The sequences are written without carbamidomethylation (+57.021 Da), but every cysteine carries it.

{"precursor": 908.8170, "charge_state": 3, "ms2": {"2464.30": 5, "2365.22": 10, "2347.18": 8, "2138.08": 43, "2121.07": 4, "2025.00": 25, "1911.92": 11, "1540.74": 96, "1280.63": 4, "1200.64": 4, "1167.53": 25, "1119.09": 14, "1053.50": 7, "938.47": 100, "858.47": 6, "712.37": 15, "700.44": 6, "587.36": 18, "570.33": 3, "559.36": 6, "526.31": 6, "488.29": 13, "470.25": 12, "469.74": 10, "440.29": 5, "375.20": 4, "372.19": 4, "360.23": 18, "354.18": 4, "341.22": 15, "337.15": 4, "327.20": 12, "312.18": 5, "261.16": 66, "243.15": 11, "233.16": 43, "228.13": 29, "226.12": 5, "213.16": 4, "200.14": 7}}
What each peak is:
y8	938.47
y13	1540.74
b2	261.16
a2	233.16
y18	2138.08
int. VQ	228.13
y10	1167.53
y17	2025.00
b3	360.23
b5	587.36
y6	712.37
int. LVQ	341.22
y19^2	1119.09
b4	488.29
int. VQV	327.20
b2-H2O	243.15
y16	1911.92
y8^2	469.74
y20	2365.22
int. VQ-CO	200.14
y9	1053.50
b6	700.44
a5	559.36
y4	526.31
y21	2464.30
y2	312.18
int. LVQV	440.29
y18-NH3	2121.07
int. ENK-H2O	354.18
int. LV	213.16
int. ENK	372.19
y11	1280.63
b5-NH3	570.33
Leading candidate: FLVQVIIENKPYINDPEGETIHR
Certainty: high, 99%
Formula: C124H194N32O37
Calculated monoisotopic mass: 2723.4283 Da
Error: +0.3 ppm
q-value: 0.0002
Protein match: Phosphoribosylformylglycinamidine synthase subunit PurS (purS, A0A060HHP2)
Organism: Nitrososphaera viennensis

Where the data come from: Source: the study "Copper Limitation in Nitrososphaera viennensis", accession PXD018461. The material is from Nitrososphaera viennensis EN76. Sample details: strain: EN76; material: cells; treatment: copper limitation (TETA chelator); time: 13 days; extract: TRIzol protein extract. Enzyme used for proteolysis: trypsin. Instrument used: Q Exactive Plus. Fragment peaks have been charge-reduced to 1+ wherever their charge could be determined.